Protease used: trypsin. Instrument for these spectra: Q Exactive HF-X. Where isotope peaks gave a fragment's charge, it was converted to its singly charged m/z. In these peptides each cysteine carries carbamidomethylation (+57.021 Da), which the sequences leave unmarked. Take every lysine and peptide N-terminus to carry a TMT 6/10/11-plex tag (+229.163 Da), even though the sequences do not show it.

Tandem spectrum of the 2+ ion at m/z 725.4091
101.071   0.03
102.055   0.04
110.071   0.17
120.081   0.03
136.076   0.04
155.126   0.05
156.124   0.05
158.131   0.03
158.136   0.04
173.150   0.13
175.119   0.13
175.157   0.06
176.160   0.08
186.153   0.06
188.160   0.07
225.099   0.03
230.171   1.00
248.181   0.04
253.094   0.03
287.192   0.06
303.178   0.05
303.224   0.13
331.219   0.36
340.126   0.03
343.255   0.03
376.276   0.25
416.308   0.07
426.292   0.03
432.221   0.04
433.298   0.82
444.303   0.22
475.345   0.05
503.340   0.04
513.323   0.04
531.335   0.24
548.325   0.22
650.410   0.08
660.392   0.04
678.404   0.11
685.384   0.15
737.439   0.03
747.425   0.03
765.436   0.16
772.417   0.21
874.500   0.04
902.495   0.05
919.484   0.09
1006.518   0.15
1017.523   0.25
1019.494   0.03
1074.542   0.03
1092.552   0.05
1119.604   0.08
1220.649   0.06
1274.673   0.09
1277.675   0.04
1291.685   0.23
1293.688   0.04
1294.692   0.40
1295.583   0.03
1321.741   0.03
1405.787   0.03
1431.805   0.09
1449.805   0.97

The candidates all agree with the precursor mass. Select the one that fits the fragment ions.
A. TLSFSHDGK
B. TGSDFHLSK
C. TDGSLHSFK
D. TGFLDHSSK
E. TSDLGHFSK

TLSFSHDGK, listed as A. Compare the matched b and y ions: 16 for A, 4 for B, 5 for C, 4 for D and 5 for E.

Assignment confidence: firm, 99%
Peak labels: y(1) (376.276) | y(2) (433.298) | y(3) (548.325) | y(4) (685.384) | y(5) (772.417) | y(6) (919.484) | y(7) (1006.518) | y(8) (1119.604) | b(1) (331.219) | b(2) (444.303) | b(3) (531.335) | b(4) (678.404) | b(5) (765.436) | b(6) (902.495) | b(7) (1017.523) | b(8) (1074.542) | b(2)-H2O (426.292) | b(3)-H2O (513.323) | b(4)-H2O (660.392) | b(5)-H2O (747.425) | a(1) (303.224) | a(2) (416.308) | a(3) (503.340) | a(4) (650.410) | a(5) (737.439) | a(6) (874.500) | precursor (1449.805) | internal-SH (225.099) | internal-HD (253.094) | internal-SHD (340.126) | immonium H (110.071) | immonium F (120.081) | cleaved tag (230.171)